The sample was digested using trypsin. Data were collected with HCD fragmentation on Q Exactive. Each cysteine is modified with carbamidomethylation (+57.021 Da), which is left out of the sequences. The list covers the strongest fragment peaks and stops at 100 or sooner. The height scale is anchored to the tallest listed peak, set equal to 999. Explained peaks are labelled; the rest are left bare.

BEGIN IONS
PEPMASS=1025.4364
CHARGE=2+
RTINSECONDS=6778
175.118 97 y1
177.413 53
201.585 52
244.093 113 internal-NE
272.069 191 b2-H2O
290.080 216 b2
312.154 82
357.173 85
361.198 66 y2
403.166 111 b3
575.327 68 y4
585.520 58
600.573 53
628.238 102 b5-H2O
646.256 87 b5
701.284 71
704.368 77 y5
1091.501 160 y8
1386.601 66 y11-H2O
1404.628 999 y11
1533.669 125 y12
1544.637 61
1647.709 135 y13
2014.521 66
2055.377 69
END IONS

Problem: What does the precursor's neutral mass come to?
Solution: Neutral mass = 2 × (m/z − 1.00728) = 2048.858 Da.

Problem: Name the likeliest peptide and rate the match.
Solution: ECLNEPSEEEEETLWR
Match confidence: high, 99%
Competing matches: none close

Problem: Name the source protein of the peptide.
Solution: Ferredoxin-1 (fdx1, O67065), residues 51 to 66.